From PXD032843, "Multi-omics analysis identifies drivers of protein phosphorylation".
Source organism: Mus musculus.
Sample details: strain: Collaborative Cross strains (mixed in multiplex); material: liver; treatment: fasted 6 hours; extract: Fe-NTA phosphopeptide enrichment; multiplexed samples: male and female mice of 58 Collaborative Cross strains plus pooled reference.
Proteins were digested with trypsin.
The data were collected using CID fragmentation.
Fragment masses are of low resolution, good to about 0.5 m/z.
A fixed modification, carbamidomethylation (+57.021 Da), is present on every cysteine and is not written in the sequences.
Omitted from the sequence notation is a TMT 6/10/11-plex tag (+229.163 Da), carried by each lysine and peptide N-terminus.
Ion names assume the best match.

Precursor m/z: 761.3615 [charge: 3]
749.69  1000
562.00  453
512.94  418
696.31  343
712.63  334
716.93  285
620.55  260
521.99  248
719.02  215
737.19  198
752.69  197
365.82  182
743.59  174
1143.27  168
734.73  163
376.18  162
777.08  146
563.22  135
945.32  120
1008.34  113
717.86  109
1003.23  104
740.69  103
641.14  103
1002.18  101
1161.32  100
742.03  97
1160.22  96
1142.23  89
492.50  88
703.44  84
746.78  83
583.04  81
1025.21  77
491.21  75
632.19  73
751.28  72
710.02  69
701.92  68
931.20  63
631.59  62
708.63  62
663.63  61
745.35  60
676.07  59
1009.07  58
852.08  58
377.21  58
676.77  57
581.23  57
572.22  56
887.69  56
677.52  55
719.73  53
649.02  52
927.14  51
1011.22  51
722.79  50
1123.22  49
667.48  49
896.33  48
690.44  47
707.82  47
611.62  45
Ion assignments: y1 +K (376.18); y2 +D (491.21); y3 +A (562.00); y5++ +PA (365.82); y8 +GGT (945.32); y11++ +GT(+79.97)P (641.14); y12++ +A (676.07); b8 (931.20); b9 +A (1002.18); b15++ (777.08); y15-H3PO4++ (742.03); b11++ or b12-H3PO4++ (620.55); y1 iso1 (377.21)
Possible identities:
1) ADGDNAGTAGT(+79.97)PGGTPAADK 70%
2) ADGDNAGT(+79.97)AGTPGGTPAADK 15%
3) ADGDNAGTAGTPGGT(+79.97)PAADK 15%
Neutral mass: 2281.063 Da